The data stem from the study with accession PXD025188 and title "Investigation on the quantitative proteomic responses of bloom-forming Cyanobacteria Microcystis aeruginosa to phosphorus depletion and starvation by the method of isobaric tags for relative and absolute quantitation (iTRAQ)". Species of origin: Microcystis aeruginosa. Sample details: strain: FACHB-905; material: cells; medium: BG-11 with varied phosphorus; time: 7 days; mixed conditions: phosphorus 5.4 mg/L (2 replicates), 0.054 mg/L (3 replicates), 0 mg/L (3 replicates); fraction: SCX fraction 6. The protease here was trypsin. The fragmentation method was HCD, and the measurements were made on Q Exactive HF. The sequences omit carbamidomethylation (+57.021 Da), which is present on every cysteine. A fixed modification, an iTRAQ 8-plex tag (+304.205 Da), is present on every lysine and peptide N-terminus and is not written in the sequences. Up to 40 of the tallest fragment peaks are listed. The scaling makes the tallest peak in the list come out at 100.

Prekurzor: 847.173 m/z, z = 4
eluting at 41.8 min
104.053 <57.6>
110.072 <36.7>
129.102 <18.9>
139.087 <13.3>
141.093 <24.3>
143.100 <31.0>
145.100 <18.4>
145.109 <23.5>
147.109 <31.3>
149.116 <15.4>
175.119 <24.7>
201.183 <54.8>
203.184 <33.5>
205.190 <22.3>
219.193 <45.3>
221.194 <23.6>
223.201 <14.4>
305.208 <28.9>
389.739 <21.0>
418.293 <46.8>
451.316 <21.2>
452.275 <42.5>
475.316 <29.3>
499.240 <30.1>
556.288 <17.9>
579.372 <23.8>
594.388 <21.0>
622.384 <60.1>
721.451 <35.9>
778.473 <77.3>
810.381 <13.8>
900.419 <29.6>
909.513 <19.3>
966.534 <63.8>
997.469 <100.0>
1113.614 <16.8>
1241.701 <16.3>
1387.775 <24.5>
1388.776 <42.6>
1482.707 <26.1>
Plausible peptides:
  LGFVGMGVSGGEEGALHGPSLMPGGTEFAYR isolated at M+1, 90%
Formula: C143[13C]7H230N39[15N]O45S2 | Bonds covered: 13 of 30 | From protein: 6-phosphogluconate dehydrogenase, decarboxylating (MAE_15220, B0JV10) | Observed mass: 3384.663 Da (M+1 peak)
Annotation: M immonium at 104.053 | H immonium at 110.072 | y1 at 175.119 | b1 at 418.293 | b2 at 475.316 | y9++ at 499.240 | y4 at 556.288 | a3 at 594.388 | b3 at 622.384 | b4 at 721.451 | b5 at 778.473 | y15++ at 810.381 | y8 at 900.419 | b6 at 909.513 | b7 at 966.534 | y9 at 997.469 | y14 at 1482.707